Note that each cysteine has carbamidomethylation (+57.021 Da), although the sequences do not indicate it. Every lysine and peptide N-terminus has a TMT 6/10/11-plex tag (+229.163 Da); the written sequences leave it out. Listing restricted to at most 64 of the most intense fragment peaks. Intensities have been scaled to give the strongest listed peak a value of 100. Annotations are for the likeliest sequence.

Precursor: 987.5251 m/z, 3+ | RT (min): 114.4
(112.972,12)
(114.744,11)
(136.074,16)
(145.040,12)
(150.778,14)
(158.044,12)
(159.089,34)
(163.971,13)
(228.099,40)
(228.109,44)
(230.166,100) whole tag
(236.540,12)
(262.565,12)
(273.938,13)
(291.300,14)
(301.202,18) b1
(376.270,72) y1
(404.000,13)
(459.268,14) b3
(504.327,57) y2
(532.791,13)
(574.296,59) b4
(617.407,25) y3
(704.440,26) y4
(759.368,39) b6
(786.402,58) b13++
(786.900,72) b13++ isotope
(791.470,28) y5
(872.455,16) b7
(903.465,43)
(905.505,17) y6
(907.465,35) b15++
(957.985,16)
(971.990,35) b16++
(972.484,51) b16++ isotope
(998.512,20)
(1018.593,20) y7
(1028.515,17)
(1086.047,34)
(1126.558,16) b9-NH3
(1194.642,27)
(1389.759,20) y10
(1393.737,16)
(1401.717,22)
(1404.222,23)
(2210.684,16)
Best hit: AASDANLDRLLSDLEELNSSIQK
Match probability: 0.99
Runners-up: none in contention
Modified residues: only the fixed ones
Protein's organism: Mus musculus
Observed mass: 2959.553 Da
Order not shown by the fragments: A2-S3, A5-N6, D8-D13, L14-E15

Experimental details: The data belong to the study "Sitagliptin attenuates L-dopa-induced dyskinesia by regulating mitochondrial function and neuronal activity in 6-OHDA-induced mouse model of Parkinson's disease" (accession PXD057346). Species sampled: Mus musculus. Sample conditions: run type: fraction series; material: striatum; mixed conditions: vehicle + L-dopa and sitagliptin + L-dopa; fraction: fraction 05. Digestion: trypsin. Data were collected with HCD fragmentation on Orbitrap Exploris 240.